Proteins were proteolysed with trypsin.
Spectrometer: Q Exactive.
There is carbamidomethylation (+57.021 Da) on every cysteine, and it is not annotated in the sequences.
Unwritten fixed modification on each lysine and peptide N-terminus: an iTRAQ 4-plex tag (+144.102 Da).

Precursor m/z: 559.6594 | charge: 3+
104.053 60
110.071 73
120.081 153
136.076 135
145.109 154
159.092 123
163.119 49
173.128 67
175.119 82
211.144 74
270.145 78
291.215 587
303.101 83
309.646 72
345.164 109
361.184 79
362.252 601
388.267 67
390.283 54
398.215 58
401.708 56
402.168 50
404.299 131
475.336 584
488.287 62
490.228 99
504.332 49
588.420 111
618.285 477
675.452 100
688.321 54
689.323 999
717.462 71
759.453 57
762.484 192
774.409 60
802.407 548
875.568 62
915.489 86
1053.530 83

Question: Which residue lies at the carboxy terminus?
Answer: K, lysine.

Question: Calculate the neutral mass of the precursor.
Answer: 1675.956 Da = 3 × (m/z − 1.00728).

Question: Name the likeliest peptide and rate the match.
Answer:
- TDEQALLSSILAK (99%)

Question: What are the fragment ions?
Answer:
- 145.109: tag ion
- 291.215: y1
- 361.184: b2
- 362.252: y2
- 475.336: y3
- 490.228: b3
- 588.420: y4
- 618.285: b4
- 675.452: y5
- 689.323: b5
- 762.484: y6
- 774.409: a6
- 802.407: b6
- 875.568: y7
- 915.489: b7

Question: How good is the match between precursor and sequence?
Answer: Taking 559.6606 as the calculated m/z, the error equals -2.2 ppm.

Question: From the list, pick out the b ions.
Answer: b2, b3, b4, b5, b6 and b7.

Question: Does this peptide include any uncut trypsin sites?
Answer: No, none.

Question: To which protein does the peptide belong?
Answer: Ragulator complex protein LAMTOR1 (Lamtor1, Q9CQ22), residues 48 to 60.